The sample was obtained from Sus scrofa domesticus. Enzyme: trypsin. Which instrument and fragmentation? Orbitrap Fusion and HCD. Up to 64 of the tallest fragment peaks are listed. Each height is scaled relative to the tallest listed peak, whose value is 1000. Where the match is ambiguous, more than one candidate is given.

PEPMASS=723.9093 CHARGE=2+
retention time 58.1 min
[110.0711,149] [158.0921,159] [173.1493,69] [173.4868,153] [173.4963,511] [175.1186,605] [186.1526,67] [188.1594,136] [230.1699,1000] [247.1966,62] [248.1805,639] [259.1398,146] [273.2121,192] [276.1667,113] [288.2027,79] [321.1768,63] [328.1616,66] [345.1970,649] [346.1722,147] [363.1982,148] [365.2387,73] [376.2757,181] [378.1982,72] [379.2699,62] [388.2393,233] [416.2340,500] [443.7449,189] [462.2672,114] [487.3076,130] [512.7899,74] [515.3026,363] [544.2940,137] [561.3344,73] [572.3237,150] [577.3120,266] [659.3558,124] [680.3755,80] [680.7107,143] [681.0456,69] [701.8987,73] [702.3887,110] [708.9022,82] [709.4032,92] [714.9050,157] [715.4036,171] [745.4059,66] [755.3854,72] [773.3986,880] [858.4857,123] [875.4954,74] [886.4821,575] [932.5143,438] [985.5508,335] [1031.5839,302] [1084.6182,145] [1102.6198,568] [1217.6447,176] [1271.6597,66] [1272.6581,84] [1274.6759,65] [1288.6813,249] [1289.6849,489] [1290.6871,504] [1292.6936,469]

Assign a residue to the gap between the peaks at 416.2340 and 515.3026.
A gap of 99.0686 fits valine (V), residue mass 99.0684.

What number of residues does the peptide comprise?
Number of residues: 12.

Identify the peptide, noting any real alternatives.
1. (tmt)-DAVGSNIVVSTR, probability 0.99

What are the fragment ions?
230.1699,whole tag
773.3986,b6+
345.1970,b1+
175.1186,y1+
886.4821,b7+
1102.6198,y11+
416.2340,b2+
932.5143,y9+
515.3026,b3+
985.5508,b8+
1031.5839,y10+
388.2393,a2+
715.4036,p-H2O++ 13C
158.0921,y1-NH3+
714.9050,p-H2O++
572.3237,b4+
363.1982,y3+
346.1722,y3-NH3+
259.1398,y2-NH3+
1084.6182,b9+
487.3076,a3+
659.3558,b5+
858.4857,a7+
462.2672,y4+
276.1667,y2+
875.4954,y8+
561.3344,y5+
755.3854,b6-H2O+
745.4059,a6+

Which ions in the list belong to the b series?
b1, b2, b3, b4, b5, b6, b7, b8 and b9.

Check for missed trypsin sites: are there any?
Missed sites: 0.